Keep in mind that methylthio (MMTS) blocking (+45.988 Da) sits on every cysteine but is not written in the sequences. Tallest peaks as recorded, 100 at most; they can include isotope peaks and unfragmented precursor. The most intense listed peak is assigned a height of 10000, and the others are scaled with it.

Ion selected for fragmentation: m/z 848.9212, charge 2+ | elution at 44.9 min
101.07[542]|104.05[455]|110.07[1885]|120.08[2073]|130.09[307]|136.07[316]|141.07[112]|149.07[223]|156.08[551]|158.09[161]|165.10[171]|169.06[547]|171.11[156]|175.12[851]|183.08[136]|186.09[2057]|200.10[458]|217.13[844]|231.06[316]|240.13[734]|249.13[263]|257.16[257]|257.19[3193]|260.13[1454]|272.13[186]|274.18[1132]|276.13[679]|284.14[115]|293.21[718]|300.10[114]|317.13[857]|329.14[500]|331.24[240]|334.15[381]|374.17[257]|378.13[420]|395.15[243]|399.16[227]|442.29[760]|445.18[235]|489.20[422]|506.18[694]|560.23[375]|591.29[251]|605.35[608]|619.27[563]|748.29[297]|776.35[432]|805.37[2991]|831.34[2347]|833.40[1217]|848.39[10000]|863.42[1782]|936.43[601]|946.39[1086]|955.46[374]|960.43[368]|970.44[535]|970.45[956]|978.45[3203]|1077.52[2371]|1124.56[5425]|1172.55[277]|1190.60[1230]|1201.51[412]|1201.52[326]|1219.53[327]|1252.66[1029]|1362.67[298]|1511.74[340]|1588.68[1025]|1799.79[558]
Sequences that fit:
1. GQMQKPFEDASFALK [90%]
Modifications: none
Molecular formula: C76H117N19O23S
Mass error: -0.7 ppm
Share of listed intensity explained: 25%
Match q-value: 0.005
Precursor neutral mass: 1695.828 Da
Residues the ladder does not order: G1-Q2, P6-S11, A13-K15
Assigned peaks:
y(10)	1124.56
imm F	120.08
b(2)	186.09
y(8)-NH3	863.42
y(11)	1252.66
b(3)	317.13
b(2)-NH3	169.06
imm Q	101.07
imm M	104.05
PFED internal	489.20
y(13)	1511.74
b(11)	1219.53
b(11)-H2O	1201.52
y(3)	331.24
b(4)	445.18
a(2)	158.09
b(3)-NH3	300.10

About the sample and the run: Organism of origin: Acipenser baerii. Digestion enzyme: trypsin. The data come from Orbitrap Exploris 480.